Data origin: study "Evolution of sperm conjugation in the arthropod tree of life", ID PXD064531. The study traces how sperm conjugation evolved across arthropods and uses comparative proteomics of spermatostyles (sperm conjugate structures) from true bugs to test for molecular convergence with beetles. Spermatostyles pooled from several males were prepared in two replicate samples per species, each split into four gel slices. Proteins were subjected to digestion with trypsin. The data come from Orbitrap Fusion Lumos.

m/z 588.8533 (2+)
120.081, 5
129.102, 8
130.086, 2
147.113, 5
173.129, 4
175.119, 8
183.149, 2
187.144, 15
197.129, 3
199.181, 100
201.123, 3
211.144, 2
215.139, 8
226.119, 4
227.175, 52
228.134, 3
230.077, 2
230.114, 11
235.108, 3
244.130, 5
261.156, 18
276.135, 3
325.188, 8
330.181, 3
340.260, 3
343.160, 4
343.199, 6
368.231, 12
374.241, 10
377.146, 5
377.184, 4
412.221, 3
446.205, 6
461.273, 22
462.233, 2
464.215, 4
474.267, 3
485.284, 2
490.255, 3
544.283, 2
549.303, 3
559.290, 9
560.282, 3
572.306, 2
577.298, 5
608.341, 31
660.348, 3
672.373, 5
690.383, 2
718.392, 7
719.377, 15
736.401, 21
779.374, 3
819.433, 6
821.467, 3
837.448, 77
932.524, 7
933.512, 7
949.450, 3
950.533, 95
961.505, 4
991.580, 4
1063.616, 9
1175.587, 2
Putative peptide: LIITQFSLNK
Posterior probability: 99%
Modifications: none | Theoretical neutral mass: 1175.6914 Da | Precursor error: +0.5 ppm | Intensity explained: 84% | Bonds covered: 9 of 9 | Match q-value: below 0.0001 | Protein: Uncharacterized protein (g.18179, A0A1B6FYU9) | Precursor neutral mass: 1175.692 Da
Ions assigned: y1+ = 147.11, y2+ = 261.16, y3+ = 374.24, y4+ = 461.27, y5+ = 608.34, y6+ = 736.40, y7+ = 837.45, y8+ = 950.53, y9+ = 1063.62, b2+ = 227.18, b3+ = 340.26, y1-H2O+ = 129.10, y1-NH3+ = 130.09, y2-NH3+ = 244.13, y6-H2O+ = 718.39, y6-NH3+ = 719.38, y7-H2O+ = 819.43, y8-H2O+ = 932.52, y8-NH3+ = 933.51, a2+ = 199.18, int. SL-CO = 173.13, int. IT-CO = 187.14, int. IT-H2O = 197.13, int. SL = 201.12, int. IT = 215.14, int. LN = 228.13, int. TQ = 230.11, int. FS = 235.11, int. QF = 276.14, int. ITQ-H2O = 325.19, int. ITQ = 343.20, int. TQF = 377.18, int. FSLN = 462.23, int. TQFS = 464.22, imm(F) = 120.08